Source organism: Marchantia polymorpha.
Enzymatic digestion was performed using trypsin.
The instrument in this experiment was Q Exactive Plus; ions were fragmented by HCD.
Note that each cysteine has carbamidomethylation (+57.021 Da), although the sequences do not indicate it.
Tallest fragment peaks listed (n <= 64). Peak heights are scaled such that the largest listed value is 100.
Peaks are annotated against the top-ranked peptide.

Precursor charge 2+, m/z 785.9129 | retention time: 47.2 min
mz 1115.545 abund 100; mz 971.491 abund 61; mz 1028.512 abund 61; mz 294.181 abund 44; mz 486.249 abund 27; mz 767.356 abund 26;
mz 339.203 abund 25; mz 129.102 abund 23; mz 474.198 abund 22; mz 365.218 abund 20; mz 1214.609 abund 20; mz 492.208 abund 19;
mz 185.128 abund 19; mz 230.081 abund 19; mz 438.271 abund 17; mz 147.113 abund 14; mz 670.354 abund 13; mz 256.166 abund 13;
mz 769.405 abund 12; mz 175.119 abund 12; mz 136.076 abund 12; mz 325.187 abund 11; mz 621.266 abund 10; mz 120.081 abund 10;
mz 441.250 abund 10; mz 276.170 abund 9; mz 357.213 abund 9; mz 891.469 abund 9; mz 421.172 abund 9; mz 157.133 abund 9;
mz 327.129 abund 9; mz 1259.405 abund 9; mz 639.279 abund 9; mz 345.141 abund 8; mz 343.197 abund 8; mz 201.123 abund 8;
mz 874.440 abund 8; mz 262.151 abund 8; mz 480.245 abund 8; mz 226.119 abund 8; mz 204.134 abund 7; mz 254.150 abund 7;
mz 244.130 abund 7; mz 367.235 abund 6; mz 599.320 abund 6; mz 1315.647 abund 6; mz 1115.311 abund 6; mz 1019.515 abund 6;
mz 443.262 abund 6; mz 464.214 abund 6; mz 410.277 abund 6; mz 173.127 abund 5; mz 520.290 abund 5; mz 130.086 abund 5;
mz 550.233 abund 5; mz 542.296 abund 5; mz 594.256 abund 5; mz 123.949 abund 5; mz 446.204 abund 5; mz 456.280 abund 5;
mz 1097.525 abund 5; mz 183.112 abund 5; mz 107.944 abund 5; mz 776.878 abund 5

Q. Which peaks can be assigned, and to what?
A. 1115.545 y11, 971.491 y9, 1028.512 y10, 486.249 y9 2+, 339.203 b4-H2O, 1214.609 y12, 185.128 b2, 438.271 b5-H2O, 256.166 b3, 175.119 y1, 357.213 b4, 157.133 a2, 343.197 internal AATV, 201.123 internal TV, 874.440 y8, 262.151 y2, 226.119 internal AAT-H2O, 244.130 internal AAT, 1315.647 y13, 173.127 internal TV-CO, 456.280 b5, 1097.525 y11-H2O, 183.112 internal TV-H2O

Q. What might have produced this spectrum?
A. LAATVSGPPNSSNISR
Estimated confidence: 0.99

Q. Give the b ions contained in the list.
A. b2, b3, b4 and b5.

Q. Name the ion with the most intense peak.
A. What appears at m/z 1115.545 is y11, namely the last 11 residues (SGPPNSSNISR), charge 1+.